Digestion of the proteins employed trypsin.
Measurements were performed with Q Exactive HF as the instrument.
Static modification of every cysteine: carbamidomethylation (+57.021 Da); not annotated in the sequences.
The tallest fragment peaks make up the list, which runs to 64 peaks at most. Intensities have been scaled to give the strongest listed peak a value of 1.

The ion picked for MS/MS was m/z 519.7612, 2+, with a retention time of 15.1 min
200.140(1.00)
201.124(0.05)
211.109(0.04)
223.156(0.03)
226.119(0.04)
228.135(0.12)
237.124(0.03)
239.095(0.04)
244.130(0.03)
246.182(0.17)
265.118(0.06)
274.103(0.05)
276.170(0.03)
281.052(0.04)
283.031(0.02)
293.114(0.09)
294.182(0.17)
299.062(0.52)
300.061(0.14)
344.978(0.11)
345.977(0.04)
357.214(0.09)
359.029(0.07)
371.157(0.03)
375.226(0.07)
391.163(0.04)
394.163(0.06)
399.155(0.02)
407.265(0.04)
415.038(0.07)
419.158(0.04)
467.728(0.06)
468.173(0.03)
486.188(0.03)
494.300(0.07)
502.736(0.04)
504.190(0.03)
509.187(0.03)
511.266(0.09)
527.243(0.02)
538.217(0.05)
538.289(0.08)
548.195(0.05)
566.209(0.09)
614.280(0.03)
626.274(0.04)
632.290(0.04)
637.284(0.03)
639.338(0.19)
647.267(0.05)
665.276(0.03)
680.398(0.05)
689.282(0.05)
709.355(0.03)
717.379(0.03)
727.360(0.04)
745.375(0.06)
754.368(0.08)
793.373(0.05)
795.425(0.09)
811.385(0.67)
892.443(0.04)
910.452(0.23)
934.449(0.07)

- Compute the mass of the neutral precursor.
  The calculation (m/z − 1.00728) × 2 returns 1037.508 Da.

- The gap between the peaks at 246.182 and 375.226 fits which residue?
  Taking the difference yields 129.044, in agreement with glutamate (E), residue mass 129.043.

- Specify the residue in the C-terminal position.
  Residue: lysine (K).

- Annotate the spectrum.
  246.182: y2 +VK | 375.226: y3 +E | 538.289: y4 +Y | 639.338: y5 +T | 754.368: y6 +D | 811.385: y7 +G | 228.135: b2 +NI | 357.214: y3-H2O | 793.373: y7-H2O | 211.109: b2-NH3 | 647.267: b6-NH3 | 200.140: a2 | 237.124: internal TY-CO | 265.118: internal TY | 274.103: internal GDT | 293.114: internal YE | 394.163: internal TYE | 509.187: internal DTYE

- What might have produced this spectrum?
  NIGDTYEVK
Est. probability: 99%

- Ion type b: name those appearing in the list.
  b2.

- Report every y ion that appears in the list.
  y2, y3, y4, y5, y6 and y7.